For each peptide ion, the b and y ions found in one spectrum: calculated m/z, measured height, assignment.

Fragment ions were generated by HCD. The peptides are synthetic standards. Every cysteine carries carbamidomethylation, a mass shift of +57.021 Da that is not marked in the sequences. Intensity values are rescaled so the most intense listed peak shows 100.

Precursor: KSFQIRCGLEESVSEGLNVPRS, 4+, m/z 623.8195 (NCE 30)
(106.0499, 28.7) [y(1)]
(216.1343, 4.5) [b(2)]
(254.1537, 5.1) [b(6)^3]
(359.2037, 66.4) [y(3)]
(450.2274, 7.4) [b(11)^3]
(458.2722, 25.2) [y(4)]
(545.7949, 5.8) [b(9)^2]
(572.3151, 100.0) [y(5)]
(610.3162, 18.5) [b(10)^2]
(674.8375, 24.8) [b(11)^2]
(685.3992, 18.2) [y(6)]
(718.3536, 58.1) [b(12)^2]
(742.4206, 31.3) [y(7)]
(759.7146, 13.6) [y(20)^3]
(767.8878, 28.7) [b(13)^2]
(811.4037, 28.0) [b(14)^2]
(871.4632, 29.9) [y(8)]
(875.9250, 9.1) [b(15)^2]
(904.4358, 37.6) [b(16)^2]
(958.4952, 14.4) [y(9)]
(960.9778, 8.3) [b(17)^2]
(1017.9993, 9.0) [b(18)^2]

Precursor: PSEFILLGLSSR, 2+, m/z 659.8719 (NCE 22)
(175.1190, 3.1) [y(1)]
(185.0921, 13.4) [b(2)]
(262.1510, 8.5) [y(2)]
(314.1347, 21.4) [b(3)]
(349.1830, 19.1) [y(3)]
(461.2031, 33.1) [b(4)]
(462.2671, 13.9) [y(4)]
(519.2885, 100.0) [y(5)]
(567.8295, 0.7) [y(10)^2]
(574.2871, 40.7) [b(5)]
(611.3455, 0.5) [y(11)^2]
(632.3726, 54.0) [y(6)]
(687.3712, 44.1) [b(6)]
(745.4567, 74.8) [y(7)]
(800.4553, 50.1) [b(7)]
(857.4767, 10.5) [b(8)]
(858.5407, 31.5) [y(8)]
(970.5608, 10.7) [b(9)]
(1005.6091, 23.4) [y(9)]
(1057.5928, 5.4) [b(10)]
(1134.6517, 17.8) [y(10)]
(1144.6249, 1.3) [b(11)]
(1221.6837, 14.5) [y(11)]

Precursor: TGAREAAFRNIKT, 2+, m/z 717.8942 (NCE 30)
(120.0655, 1.1) [y(1)]
(159.0764, 1.5) [b(2)]
(230.1135, 1.3) [b(3)]
(248.1605, 4.4) [y(2)]
(386.2146, 4.0) [b(4)]
(475.2875, 1.7) [y(4)]
(480.7541, 6.6) [b(9)^2]
(515.2573, 4.8) [b(5)]
(537.7756, 6.0) [b(10)^2]
(586.2944, 1.2) [b(6)]
(594.3176, 4.9) [b(11)^2]
(603.3411, 4.7) [y(10)^2]
(657.3315, 1.9) [b(7)]
(658.3651, 100.0) [b(12)^2]
(667.3704, 22.8) [y(12)^2]
(804.3999, 2.3) [b(8)]
(849.4941, 2.2) [y(7)]
(920.5312, 3.9) [y(8)]
(960.5010, 2.0) [b(9)]
(1049.5739, 5.5) [y(9)]

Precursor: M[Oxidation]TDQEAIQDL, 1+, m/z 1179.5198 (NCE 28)
(132.1019, 0.9) [y(1)]
(249.0903, 10.7) [b(2)]
(364.1173, 11.8) [b(3)]
(375.1874, 11.1) [y(3)]
(488.2715, 4.2) [y(4)]
(492.1759, 29.6) [b(4)]
(559.3086, 5.2) [y(5)]
(621.2184, 57.9) [b(5)]
(688.3512, 4.8) [y(6)]
(692.2556, 100.0) [b(6)]
(805.3397, 66.8) [b(7)]
(816.4098, 3.7) [y(7)]
(931.4367, 1.3) [y(8)]
(933.3982, 18.5) [b(8)]
(1048.4252, 16.5) [b(9)]

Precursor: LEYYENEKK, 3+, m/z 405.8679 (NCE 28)
(138.1075, 1.2) [y(2)^2]
(147.1128, 20.9) [y(1)]
(243.1339, 51.9) [b(2)]
(259.6503, 1.5) [y(4)^2]
(275.2078, 34.2) [y(2)]
(324.1716, 1.3) [y(5)^2]
(404.2504, 8.8) [y(3)]
(405.7032, 50.6) [y(6)^2]
(406.1973, 27.9) [b(3)]
(487.2349, 100.0) [y(7)^2]
(518.2933, 40.0) [y(4)]
(551.7562, 27.7) [y(8)^2]
(647.3359, 92.9) [y(5)]
(810.3992, 95.2) [y(6)]
(973.4625, 3.7) [y(7)]

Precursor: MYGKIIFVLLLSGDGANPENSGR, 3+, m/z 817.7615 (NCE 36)
(175.1190, 59.4) [y(1)]
(232.1404, 17.4) [y(2)]
(295.1111, 19.2) [b(2)]
(319.1725, 18.0) [y(3)]
(433.2154, 29.2) [y(4)]
(562.2579, 14.8) [y(5)]
(593.3116, 22.7) [b(5)]
(659.3107, 100.0) [y(6)]
(706.3956, 26.0) [b(6)]
(773.3536, 30.8) [y(7)]
(844.3907, 19.8) [y(8)]
(853.4641, 29.3) [b(7)]
(901.4122, 57.7) [y(9)]
(952.5325, 39.2) [b(8)]
(1065.6166, 27.1) [b(9)]
(1073.4607, 41.8) [y(11)]
(1160.4927, 49.7) [y(12)]
(1273.5768, 13.5) [y(13)]

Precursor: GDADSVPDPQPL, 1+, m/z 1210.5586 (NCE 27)
(132.1019, 0.1) [y(1)]
(229.1547, 10.9) [y(2)]
(357.2133, 0.5) [y(3)]
(359.1198, 1.8) [b(4)]
(446.1518, 1.8) [b(5)]
(454.2660, 34.1) [y(4)]
(545.2202, 8.7) [b(6)]
(569.2930, 2.1) [y(5)]
(642.2729, 0.7) [b(7)]
(666.3457, 100.0) [y(6)]
(757.2999, 1.3) [b(8)]
(765.4141, 3.6) [y(7)]
(852.4462, 0.8) [y(8)]
(854.3527, 0.5) [b(9)]
(982.4113, 11.8) [b(10)]
(1038.5103, 0.3) [y(10)]
(1079.4640, 0.6) [b(11)]

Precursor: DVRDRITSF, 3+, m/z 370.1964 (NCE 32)
(166.0863, 100.0) [y(1)]
(215.1026, 5.8) [b(2)]
(253.1183, 7.3) [y(2)]
(321.6695, 54.9) [b(5)^2]
(371.2037, 7.7) [b(3)]
(428.7354, 17.9) [b(7)^2]
(472.2514, 11.9) [b(8)^2]
(486.2307, 17.5) [b(4)]
(738.3781, 10.9) [y(6)]

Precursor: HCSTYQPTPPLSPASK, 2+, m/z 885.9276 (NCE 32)
(147.1128, 5.1) [y(1)]
(234.1448, 21.2) [y(2)]
(298.0968, 60.0) [b(2)]
(305.1819, 3.6) [y(3)]
(385.1289, 8.3) [b(3)]
(402.2347, 58.4) [y(4)]
(486.1765, 7.0) [b(4)]
(489.2667, 23.9) [y(5)]
(649.2399, 14.2) [b(5)]
(699.4036, 11.8) [y(7)]
(777.2985, 52.1) [b(6)]
(796.4564, 100.0) [y(8)]
(874.3512, 3.1) [b(7)]
(897.5040, 6.8) [y(9)]
(975.3989, 29.9) [b(8)]
(994.5568, 55.1) [y(10)]
(1122.6154, 4.4) [y(11)]
(1282.5885, 9.3) [b(11)]
(1285.6787, 4.8) [y(12)]
(1369.6205, 11.9) [b(12)]
(1386.7263, 5.1) [y(13)]
(1473.7584, 16.4) [y(14)]

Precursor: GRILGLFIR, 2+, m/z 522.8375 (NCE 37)
(175.1190, 100.0) [y(1)]
(214.1299, 28.4) [b(2)]
(288.2030, 8.1) [y(2)]
(305.7054, 1.7) [b(6)^2]
(327.2139, 4.7) [b(3)]
(379.2396, 2.0) [b(7)^2]
(435.2714, 13.5) [y(3)]
(440.2980, 5.1) [b(4)]
(494.3268, 6.1) [y(8)^2]
(497.3195, 14.1) [b(5)]
(548.3555, 10.3) [y(4)]
(605.3770, 92.1) [y(5)]
(610.4035, 58.7) [b(6)]
(718.4610, 93.0) [y(6)]
(757.4719, 93.0) [b(7)]
(831.5451, 78.7) [y(7)]
(870.5560, 20.3) [b(8)]

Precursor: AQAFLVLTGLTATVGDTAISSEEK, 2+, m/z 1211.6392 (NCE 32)
(200.1030, 44.3) [b(2)]
(271.1401, 67.5) [b(3)]
(276.1554, 14.0) [y(2)]
(418.2085, 28.9) [b(4)]
(492.2300, 24.7) [y(4)]
(531.2925, 40.5) [b(5)]
(579.2620, 75.3) [y(5)]
(630.3610, 36.6) [b(6)]
(692.3461, 40.2) [y(6)]
(743.4450, 18.7) [b(7)]
(763.3832, 25.8) [y(7)]
(864.4309, 40.4) [y(8)]
(979.4578, 16.6) [y(9)]
(1036.4794, 100.0) [y(10)]
(1135.5477, 31.5) [y(11)]
(1236.5955, 56.4) [y(12)]
(1307.6326, 57.5) [y(13)]
(1408.6802, 72.1) [y(14)]
(1521.7643, 27.5) [y(15)]
(1578.7858, 66.2) [y(16)]
(1679.8334, 47.5) [y(17)]
(1792.9175, 33.2) [y(18)]
(1891.9858, 13.5) [y(19)]

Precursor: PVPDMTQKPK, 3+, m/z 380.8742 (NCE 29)
(147.1128, 35.1) [y(1)]
(197.1284, 65.9) [b(2)]
(244.1656, 100.0) [y(2)]
(366.7073, 4.3) [y(6)^2]
(372.2605, 25.0) [y(3)]
(409.2082, 25.3) [b(4)]
(424.2207, 4.2) [y(7)^2]
(472.7471, 76.6) [y(8)^2]
(500.3191, 17.9) [y(4)]
(540.2487, 4.2) [b(5)]
(601.3668, 34.9) [y(5)]
(732.4073, 39.4) [y(6)]
(847.4342, 61.4) [y(7)]

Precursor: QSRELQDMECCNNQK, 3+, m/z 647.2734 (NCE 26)
(147.1128, 13.3) [y(1)]
(216.0979, 2.2) [b(2)]
(275.1714, 6.9) [y(2)]
(332.1476, 3.4) [y(5)^2]
(371.6957, 11.5) [b(6)^2]
(372.1990, 3.5) [b(3)]
(389.2143, 12.7) [y(3)]
(412.1629, 25.5) [y(6)^2]
(429.2092, 66.1) [b(7)^2]
(476.6842, 5.5) [y(7)^2]
(494.7295, 13.4) [b(8)^2]
(501.2416, 2.7) [b(4)]
(503.2572, 18.5) [y(4)]
(542.2045, 8.8) [y(8)^2]
(559.2507, 19.3) [b(9)^2]
(599.7179, 1.8) [y(9)^2]
(614.3256, 19.8) [b(5)]
(639.2661, 3.4) [b(10)^2]
(663.2879, 44.0) [y(5)]
(742.3842, 23.3) [b(6)]
(823.3185, 100.0) [y(6)]
(833.3243, 2.4) [b(13)^2]
(857.4112, 58.5) [b(7)]
(897.3536, 2.8) [b(14)^2]
(906.3771, 4.9) [y(14)^2]
(952.3611, 73.0) [y(7)]
(988.4517, 23.1) [b(8)]
(1083.4016, 14.1) [y(8)]
(1117.4943, 17.9) [b(9)]
(1198.4286, 14.7) [y(9)]